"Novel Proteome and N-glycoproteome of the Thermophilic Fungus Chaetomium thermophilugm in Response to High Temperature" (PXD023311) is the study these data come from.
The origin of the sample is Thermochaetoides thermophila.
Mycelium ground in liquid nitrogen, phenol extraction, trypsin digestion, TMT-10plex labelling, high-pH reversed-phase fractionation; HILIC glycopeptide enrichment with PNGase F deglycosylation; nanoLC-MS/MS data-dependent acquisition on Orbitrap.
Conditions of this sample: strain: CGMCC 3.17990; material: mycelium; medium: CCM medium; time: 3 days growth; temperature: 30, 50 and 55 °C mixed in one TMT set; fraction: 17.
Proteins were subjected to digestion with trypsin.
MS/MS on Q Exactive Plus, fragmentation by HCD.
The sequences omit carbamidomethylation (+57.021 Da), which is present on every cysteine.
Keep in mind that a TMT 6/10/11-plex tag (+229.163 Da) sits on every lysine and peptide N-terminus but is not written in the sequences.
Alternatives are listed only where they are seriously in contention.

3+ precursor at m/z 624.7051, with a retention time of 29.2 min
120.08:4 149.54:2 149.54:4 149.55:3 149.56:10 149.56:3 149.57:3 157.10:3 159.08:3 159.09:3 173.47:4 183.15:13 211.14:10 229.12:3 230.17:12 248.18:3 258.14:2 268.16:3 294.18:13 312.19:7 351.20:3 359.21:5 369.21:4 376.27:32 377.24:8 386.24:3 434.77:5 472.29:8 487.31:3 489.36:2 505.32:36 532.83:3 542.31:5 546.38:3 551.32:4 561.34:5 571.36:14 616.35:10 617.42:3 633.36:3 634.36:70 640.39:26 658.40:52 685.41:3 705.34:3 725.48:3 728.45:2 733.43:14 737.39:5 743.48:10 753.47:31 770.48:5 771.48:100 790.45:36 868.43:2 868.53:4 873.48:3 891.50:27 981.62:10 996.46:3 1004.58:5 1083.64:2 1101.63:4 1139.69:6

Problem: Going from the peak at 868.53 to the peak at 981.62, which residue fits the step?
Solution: Taking the difference yields 113.09, in agreement with leucine or isoleucine (L/I), residue mass 113.08.

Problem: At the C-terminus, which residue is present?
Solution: K, that is, lysine.

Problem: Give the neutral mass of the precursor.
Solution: By the relation M = (m/z − 1.00728) × 3, M is 1871.093 Da.

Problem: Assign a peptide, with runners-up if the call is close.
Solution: ELVSLPLTGVEEK (99%)

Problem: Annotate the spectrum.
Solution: 157.10: internal GV, 159.08: internal TG, 183.15: internal LP-CO, 211.14: internal LP, 229.12: internal VE, 230.17: whole tag, 258.14: internal TGV, 294.18: internal PLT-H2O, 312.19: internal PLT, 359.21: b1, 369.21: internal PLTG, 376.27: y1, 472.29: b2, 487.31: y2-H2O, 505.32: y2, 542.31: y8-H2O++, 551.32: y8++, 571.36: b3, 616.35: y3-H2O, 634.36: y3, 640.39: b4-H2O, 658.40: b4, 733.43: y4, 743.48: a5, 753.47: b5-H2O, 771.48: b5, 790.45: y5, 868.53: b6, 873.48: y6-H2O, 891.50: y6, 981.62: b7, 1004.58: y7, 1101.63: y8, 1139.69: b9